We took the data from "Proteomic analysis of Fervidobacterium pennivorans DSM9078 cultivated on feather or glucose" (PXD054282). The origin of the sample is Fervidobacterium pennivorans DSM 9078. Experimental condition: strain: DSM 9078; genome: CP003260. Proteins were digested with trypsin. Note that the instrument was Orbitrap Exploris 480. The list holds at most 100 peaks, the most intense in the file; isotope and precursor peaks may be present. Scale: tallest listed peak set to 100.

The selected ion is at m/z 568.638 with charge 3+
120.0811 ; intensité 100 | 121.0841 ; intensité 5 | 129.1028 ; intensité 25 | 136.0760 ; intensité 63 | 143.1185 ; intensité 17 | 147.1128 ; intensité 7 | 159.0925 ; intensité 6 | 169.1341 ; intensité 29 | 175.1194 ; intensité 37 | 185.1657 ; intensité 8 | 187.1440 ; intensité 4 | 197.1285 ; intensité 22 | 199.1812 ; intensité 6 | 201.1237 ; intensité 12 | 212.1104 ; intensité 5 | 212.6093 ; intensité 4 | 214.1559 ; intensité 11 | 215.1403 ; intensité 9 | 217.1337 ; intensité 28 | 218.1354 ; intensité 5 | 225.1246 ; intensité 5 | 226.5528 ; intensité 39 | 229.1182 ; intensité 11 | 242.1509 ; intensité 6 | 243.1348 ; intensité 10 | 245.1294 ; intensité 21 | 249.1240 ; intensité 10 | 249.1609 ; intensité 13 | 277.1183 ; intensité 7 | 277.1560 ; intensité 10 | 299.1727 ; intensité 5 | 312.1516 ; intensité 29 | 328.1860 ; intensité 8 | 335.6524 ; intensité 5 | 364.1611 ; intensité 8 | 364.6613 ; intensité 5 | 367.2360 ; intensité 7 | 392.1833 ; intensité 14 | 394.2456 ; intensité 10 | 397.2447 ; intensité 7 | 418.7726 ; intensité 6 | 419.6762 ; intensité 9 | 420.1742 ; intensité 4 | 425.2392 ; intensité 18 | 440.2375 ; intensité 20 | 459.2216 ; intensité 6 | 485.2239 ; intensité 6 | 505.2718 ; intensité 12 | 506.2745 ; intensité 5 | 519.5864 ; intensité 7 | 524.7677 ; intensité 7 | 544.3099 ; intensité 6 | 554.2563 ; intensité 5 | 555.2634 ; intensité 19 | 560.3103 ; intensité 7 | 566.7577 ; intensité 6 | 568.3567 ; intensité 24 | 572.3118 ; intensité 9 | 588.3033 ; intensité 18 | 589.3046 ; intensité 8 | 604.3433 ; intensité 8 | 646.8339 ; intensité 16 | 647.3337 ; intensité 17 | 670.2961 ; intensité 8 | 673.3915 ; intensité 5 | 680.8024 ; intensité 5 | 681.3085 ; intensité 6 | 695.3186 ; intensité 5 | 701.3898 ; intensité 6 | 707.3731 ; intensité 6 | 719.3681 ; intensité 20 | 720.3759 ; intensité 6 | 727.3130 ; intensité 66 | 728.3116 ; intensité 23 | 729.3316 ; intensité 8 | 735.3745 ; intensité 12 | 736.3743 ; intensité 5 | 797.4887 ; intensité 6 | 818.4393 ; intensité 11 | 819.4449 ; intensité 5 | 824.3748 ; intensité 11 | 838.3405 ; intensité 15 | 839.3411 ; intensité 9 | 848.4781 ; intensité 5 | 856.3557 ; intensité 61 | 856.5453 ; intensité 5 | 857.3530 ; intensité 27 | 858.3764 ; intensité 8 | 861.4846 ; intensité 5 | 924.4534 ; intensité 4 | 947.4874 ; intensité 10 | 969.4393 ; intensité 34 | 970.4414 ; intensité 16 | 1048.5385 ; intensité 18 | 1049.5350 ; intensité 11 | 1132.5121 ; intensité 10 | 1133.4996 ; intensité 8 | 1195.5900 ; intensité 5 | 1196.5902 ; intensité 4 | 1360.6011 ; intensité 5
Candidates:
- QLGIPFTEVDVSKDR [very high]
PTMs: none | Chemical formula: C75H122N20O25 | Monoisotopic mass: 1702.8890 Da | Bonds covered: 11 of 14 | From protein: Glutaredoxin-like protein, YruB-family (Ferpe_1184, H9UCN4) | Protein positions: 26-40 | Stretches of unproven order: Q1-L2, S12-D14
Ion assignments:
120.0811  imm. F
121.0841  imm. F M+1
175.1194  y1
214.1559  a2
225.1246  b2-NH3
242.1509  b2
299.1727  b3
394.2456  b4-H2O
505.2718  y4
506.2745  y4 M+1
524.7677  y9²⁺
604.3433  y5
646.8339  y11²⁺
647.3337  y11²⁺ M+1
719.3681  y6
720.3759  y6 M+1
818.4393  y7
819.4449  y7 M+1
947.4874  y8
1048.5385  y9
1049.5350  y9 M+1
1195.5900  y10
1196.5902  y10 M+1
Apparently also in the isolation window: FPVDLYLEGDDQHR (3+), giving b2 245.1294, y3 440.2375, b4 459.2216, y4 555.2634, b5 572.3118, y5 670.2961, y6 727.3130, b6 735.3745, y7 856.3557, y8 969.4393, y9 1132.5121